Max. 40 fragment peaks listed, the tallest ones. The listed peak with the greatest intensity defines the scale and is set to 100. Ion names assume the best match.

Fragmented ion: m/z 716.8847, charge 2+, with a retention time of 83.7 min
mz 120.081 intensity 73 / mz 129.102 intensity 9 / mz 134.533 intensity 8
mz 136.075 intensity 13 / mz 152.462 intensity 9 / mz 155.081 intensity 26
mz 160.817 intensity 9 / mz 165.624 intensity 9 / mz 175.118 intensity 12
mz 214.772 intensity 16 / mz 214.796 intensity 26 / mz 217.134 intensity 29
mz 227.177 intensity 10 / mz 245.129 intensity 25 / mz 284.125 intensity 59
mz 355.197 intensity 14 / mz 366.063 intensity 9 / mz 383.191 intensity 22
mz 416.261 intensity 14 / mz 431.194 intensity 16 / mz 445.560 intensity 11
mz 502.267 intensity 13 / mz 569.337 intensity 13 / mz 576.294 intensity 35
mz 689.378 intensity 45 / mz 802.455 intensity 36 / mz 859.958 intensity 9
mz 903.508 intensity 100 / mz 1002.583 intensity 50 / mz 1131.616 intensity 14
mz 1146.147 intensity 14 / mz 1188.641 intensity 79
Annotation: 120.081 is imm(F), 155.081 is int(PG), 175.118 is y1, 217.134 is a2, 227.177 is int(LL), 245.129 is b2, 284.125 is int(PGE), 383.191 is int(PGEV), 416.261 is y4, 431.194 is b4, 576.294 is y5, 689.378 is y6, 802.455 is y7, 903.508 is y8, 1002.583 is y9, 1131.616 is y10, 1188.641 is y11
Match: FPGEVTLLC(+57.02)GIAR, probability 0.99
Mods: carbamidomethylation on C9
Molecular formula: C64H105N17O18S
Calculated monoisotopic mass: 1431.7544 Da
Precursor mass error: +0.3 ppm
Order not shown by the fragments: F1-P2, G10-A12

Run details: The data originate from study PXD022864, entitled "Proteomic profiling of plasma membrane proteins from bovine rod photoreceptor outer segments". Species listed for the study: Bos taurus and Mus musculus. Digestion: trypsin. The peptide ions were fragmented by HCD; the mass spectrometer was Q Exactive HF.